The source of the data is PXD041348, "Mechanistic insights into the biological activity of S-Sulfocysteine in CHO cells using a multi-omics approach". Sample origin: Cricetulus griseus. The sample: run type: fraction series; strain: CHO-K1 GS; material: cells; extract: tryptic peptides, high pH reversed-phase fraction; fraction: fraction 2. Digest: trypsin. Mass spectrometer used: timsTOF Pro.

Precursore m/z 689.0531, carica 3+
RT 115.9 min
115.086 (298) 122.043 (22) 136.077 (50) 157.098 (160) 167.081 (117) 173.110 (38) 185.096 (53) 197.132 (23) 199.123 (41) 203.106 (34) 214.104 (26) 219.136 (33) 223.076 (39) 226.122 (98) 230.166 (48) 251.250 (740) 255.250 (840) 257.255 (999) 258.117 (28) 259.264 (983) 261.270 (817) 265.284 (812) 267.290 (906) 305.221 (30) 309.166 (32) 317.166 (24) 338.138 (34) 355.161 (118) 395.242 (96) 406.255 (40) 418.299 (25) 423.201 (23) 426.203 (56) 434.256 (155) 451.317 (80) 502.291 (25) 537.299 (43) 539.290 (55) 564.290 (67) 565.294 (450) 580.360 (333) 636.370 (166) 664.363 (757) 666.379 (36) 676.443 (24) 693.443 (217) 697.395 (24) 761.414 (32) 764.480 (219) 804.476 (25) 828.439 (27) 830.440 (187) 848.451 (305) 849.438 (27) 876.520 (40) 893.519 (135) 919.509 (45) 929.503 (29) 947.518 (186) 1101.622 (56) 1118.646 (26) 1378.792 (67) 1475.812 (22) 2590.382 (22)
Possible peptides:
  [+304.2071]-EMVPSVPQEALEK[+304.2071]: 0.99
Mods: a TMTpro tag on the N-terminus and a TMTpro tag on K13; Elemental formula: C79[13C]14H155N17[15N]4O28S; Precursor mass error: -2.3 ppm; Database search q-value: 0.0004; Precursor neutral mass: 2064.137 Da; Order not shown by the fragments: P7-Q8
Fragment ions:
451.32	y1
580.36	y2
693.44	y3
764.48	y4
893.52	y5
434.26	b1
565.29	b2
664.36	b3
761.41	b4
848.45	b5
947.52	b6
502.29	y6-H2O(2+)
830.44	b5-H2O
929.50	b6-H2O
406.26	a1
537.30	a2
636.37	a3
355.16	int(PQE)